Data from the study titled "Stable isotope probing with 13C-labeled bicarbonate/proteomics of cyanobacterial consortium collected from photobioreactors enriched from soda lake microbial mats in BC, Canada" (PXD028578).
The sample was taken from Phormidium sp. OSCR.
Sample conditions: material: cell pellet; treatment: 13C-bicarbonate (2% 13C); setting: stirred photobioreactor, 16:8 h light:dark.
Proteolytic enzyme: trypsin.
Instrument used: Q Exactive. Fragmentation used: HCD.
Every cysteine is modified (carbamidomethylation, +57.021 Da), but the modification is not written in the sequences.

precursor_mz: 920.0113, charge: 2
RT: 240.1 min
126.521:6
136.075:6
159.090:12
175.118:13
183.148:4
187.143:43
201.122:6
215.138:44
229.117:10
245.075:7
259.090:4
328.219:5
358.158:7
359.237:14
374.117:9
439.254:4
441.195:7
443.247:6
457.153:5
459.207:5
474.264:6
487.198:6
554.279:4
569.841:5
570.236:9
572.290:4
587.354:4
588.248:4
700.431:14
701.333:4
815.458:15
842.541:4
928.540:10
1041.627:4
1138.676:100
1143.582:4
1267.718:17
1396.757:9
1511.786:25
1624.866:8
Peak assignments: y1+ = 175.118 | y3+ = 359.237 | y4+ = 474.264 | y6+ = 700.431 | y7+ = 815.458 | y8+ = 928.540 | y9+ = 1041.627 | y10+ = 1138.676 | y10++ = 569.841 | y11+ = 1267.718 | y12+ = 1396.757 | y13+ = 1511.786 | y14+ = 1624.866 | b2+ = 215.138 | b3+ = 328.219 | b4+ = 443.247 | b5+ = 572.290 | b6+ = 701.333 | b5-H2O+ = 554.279 | a2+ = 187.143 | int ID-CO = 201.122 | int ID = 229.117 | int DE = 245.075 | int EE = 259.090 | int IDE = 358.158 | int DEE = 374.117 | int PLLD = 439.254 | int IDEE = 487.198
Possible sequences: {"TLIDEEPLLDLLDAIR": 0.99}
Modified residues: none; Molecular formula: C82H139N19O28; Calculated mass: 1838.0037 Da; Mass error: +2.4 ppm; Intensity explained: 85%; Cleavages seen: 12 of 15; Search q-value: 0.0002; Measured neutral mass: 1838.008 Da; Stretches of unproven order: T1-L2, A14-I15